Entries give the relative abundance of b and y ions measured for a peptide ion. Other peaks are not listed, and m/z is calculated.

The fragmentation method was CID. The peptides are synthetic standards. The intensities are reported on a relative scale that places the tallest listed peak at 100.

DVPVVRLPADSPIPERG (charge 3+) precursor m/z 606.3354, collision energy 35
215.103	4 (b_2)
229.622	2 (y_4++)
232.140	1 (y_2)
286.164	1 (y_5++)
312.155	1 (b_3)
333.700	1 (b_6++)
334.690	6 (y_6++)
361.183	1 (y_3)
378.206	2 (y_7++)
390.242	1 (b_7++)
411.224	1 (b_4)
435.719	1 (y_8++)
438.769	1 (b_8++)
458.236	14 (y_4)
471.238	1 (y_9++)
474.287	1 (b_9++)
510.292	2 (b_5)
519.764	6 (y_10++)
531.801	1 (b_10++)
571.320	2 (y_5)
575.317	9 (b_11++)
576.306	2 (y_11++)
623.843	1 (b_12++)
654.357	4 (y_12++)
666.393	3 (b_6)
668.373	7 (y_6)
680.385	10 (b_13++)
703.891	9 (y_13++)
753.425	8 (y_14++)
755.405	3 (y_7)
779.477	3 (b_7)
793.433	4 (b_15++)
801.952	100 (y_15++)
851.486	1 (y_16++)
870.432	1 (y_8)
871.483	1 (b_16++)
876.530	1 (b_8)
941.469	1 (y_9)
947.567	1 (b_9)
1038.521	1 (y_10)
1062.594	1 (b_10)
1149.626	2 (b_11)
1151.605	1 (y_11)
1359.763	1 (b_13)
1456.816	1 (b_14)

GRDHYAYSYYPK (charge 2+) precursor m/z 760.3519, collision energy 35
214.130	1 (b_2)
244.166	21 (y_2)
329.157	8 (b_3)
350.662	1 (b_6++)
407.229	9 (y_3)
432.193	4 (b_7++)
446.216	1 (y_7++)
475.709	6 (b_8++)
557.241	12 (b_9++)
570.292	6 (y_4)
596.277	27 (y_9++)
629.279	7 (b_5)
638.773	21 (b_10++)
653.791	2 (y_10++)
657.324	9 (y_5)
687.299	11 (b_11++)
700.316	7 (b_6)
731.841	2 (y_11++)
820.388	5 (y_6)
863.379	12 (b_7)
891.425	7 (y_7)
950.411	5 (b_8)
1054.488	3 (y_8)
1113.475	20 (b_9)
1191.547	15 (y_9)
1276.538	100 (b_10)
1306.574	4 (y_10)
1373.591	1 (b_11)

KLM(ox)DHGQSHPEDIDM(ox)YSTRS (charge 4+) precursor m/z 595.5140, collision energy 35
182.103	1 (y_3++)
195.114	1 (b_3++)
214.441	1 (b_5+++)
233.448	1 (b_6+++)
242.186	3 (b_2)
262.151	3 (y_2)
276.134	1 (b_7+++)
305.145	1 (b_8+++)
307.151	5 (y_5++)
321.157	4 (b_5++)
349.668	2 (b_6++)
350.831	1 (b_9+++)
363.199	17 (y_3)
380.668	15 (y_6++)
383.182	3 (b_10+++)
389.222	3 (b_3)
426.196	6 (b_11+++)
438.182	9 (y_7++)
450.231	84 (y_4)
457.213	3 (b_8++)
464.538	8 (b_12+++)
494.724	8 (y_8++)
502.233	15 (b_13+++)
504.249	10 (b_4)
525.743	23 (b_9++)
540.575	66 (b_14+++)
552.237	16 (y_9++)
561.242	35 (y_14+++)
574.269	33 (b_10++)
589.587	15 (b_15+++)
613.294	66 (y_5)
625.936	5 (y_16+++)
638.791	9 (b_11++)
641.308	4 (b_5)
643.942	17 (b_16+++)
664.278	1 (y_17+++)
665.285	18 (y_11++)
672.952	20 (b_17+++)
696.304	32 (b_12++)
698.329	20 (b_6)
706.635	49 (b_18+++)
733.814	5 (y_12++)
750.984	27 (y_19+++)
752.846	31 (b_13++)
758.669	13 (b_19+++)
760.329	14 (y_6)
777.330	5 (y_13++)
810.360	96 (b_14++)
826.388	2 (b_7)
841.360	43 (y_14++)
869.870	2 (y_15++)
875.356	12 (y_7)
883.877	100 (b_15++)
913.420	1 (b_8)
938.400	1 (y_16++)
965.409	5 (b_16++)
988.440	3 (y_8)
995.913	1 (y_17++)
1008.925	1 (b_17++)
1050.479	2 (b_9)
1059.449	1 (b_18++)
1069.431	1 (y_18++)
1103.467	1 (y_9)
1137.499	1 (b_19++)
1147.531	1 (b_10)
1232.510	1 (y_10)
1276.574	1 (b_11)
1329.563	1 (y_11)
1391.601	1 (b_12)

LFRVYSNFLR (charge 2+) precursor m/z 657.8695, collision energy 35
261.160	11 (b_2)
288.203	9 (y_2)
318.677	1 (y_5++)
340.200	2 (b_5++)
400.208	26 (y_6++)
417.261	32 (b_3)
435.271	8 (y_3)
440.737	2 (b_7++)
514.272	6 (b_8++)
516.329	8 (b_4)
527.793	11 (y_8++)
549.314	11 (y_4)
570.814	1 (b_9++)
601.327	11 (y_9++)
636.346	47 (y_5)
679.393	10 (b_5)
766.425	6 (b_6)
799.410	85 (y_6)
880.468	27 (b_7)
898.478	100 (y_7)
1027.536	54 (b_8)
1054.579	1 (y_8)
1140.620	60 (b_9)

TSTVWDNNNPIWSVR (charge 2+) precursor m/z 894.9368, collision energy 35
274.187	2 (y_2)
290.135	1 (b_3)
361.219	62 (y_3)
389.203	5 (b_4)
436.243	3 (y_7++)
493.264	2 (y_8++)
547.299	62 (y_4)
550.286	6 (y_9++)
575.282	8 (b_5)
660.383	11 (y_5)
690.309	27 (b_6)
700.839	37 (y_11++)
750.373	17 (y_12++)
757.436	100 (y_6)
800.897	14 (y_13++)
804.352	10 (b_7)
844.413	14 (y_14++)
871.478	40 (y_7)
918.395	8 (b_8)
985.521	21 (y_8)
1032.438	30 (b_9)
1099.564	23 (y_9)
1129.491	3 (b_10)
1214.591	60 (y_10)
1242.575	26 (b_11)
1400.671	58 (y_11)
1428.654	28 (b_12)
1499.739	6 (y_12)
1515.686	5 (b_13)
1614.755	14 (b_14)